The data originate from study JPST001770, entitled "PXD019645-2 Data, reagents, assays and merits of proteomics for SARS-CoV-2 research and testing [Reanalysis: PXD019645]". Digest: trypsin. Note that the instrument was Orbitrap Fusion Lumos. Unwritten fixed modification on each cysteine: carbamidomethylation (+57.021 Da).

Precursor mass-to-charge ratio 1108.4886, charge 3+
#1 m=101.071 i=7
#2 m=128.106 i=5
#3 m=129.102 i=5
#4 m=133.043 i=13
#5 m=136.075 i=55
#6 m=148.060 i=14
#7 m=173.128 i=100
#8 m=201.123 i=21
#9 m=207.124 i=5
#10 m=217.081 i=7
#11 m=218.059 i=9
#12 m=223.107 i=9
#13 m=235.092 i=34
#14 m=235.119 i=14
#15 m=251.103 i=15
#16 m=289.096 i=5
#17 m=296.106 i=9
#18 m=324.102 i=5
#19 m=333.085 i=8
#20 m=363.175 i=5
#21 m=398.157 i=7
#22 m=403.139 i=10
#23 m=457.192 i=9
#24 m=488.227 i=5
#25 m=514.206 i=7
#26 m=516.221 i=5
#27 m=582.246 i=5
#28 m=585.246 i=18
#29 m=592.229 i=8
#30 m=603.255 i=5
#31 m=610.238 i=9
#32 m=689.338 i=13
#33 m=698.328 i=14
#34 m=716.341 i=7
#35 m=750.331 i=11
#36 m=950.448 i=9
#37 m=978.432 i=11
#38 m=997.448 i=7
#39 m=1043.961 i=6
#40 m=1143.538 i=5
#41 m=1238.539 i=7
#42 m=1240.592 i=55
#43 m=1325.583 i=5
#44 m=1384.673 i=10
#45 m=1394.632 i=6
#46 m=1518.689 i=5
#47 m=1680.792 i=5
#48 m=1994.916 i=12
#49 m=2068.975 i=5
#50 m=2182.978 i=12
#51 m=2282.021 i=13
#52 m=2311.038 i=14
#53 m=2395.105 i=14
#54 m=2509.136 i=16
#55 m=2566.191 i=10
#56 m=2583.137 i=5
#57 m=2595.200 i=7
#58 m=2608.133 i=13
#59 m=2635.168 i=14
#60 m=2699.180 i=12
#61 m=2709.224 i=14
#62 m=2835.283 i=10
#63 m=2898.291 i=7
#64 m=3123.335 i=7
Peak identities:
m/z 148.060: y1 +E
m/z 235.092: y2 +S
m/z 398.157: y3 +Y
m/z 1238.539: y12
m/z 1394.632: y13 +R
m/z 2608.133: y24
m/z 3123.335: y30
m/z 201.123: b2 +TV
m/z 603.255: b7
m/z 716.341: b8 +L
m/z 950.448: b10 +PH
m/z 1325.583: b14
m/z 2182.978: b21
m/z 2311.038: b23 +GA
m/z 2709.224: b27
m/z 217.081: y2-H2O
m/z 457.192: b5-H2O
m/z 514.206: b6-H2O
m/z 585.246: b7-H2O
m/z 698.328: b8-H2O
m/z 173.128: a2
m/z 207.124: internal PH-CO
m/z 218.059: internal GC
m/z 223.107: internal YS-CO
m/z 235.119: internal PH
m/z 251.103: internal YS
m/z 289.096: internal CGA
m/z 296.106: internal CY-CO
m/z 324.102: internal CY
m/z 333.085: internal DGC
m/z 363.175: internal PHGA
m/z 610.238: internal PHGASC
m/z 101.071: imm(Q)
m/z 133.043: imm(C(cam))
m/z 136.075: imm(Y)
Candidate: TVGGCGALPHGASCPYSQERPGAIGLDGCYSE (confidence 0.90)
PTMs: only the fixed ones
Calculated monoisotopic mass: 3322.4441 Da
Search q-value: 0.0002
Order taken from the database: T1-V2, G3-A7, P9-H10, G11-C14, P15-E19, G22-A23, I24-D27, G28-C29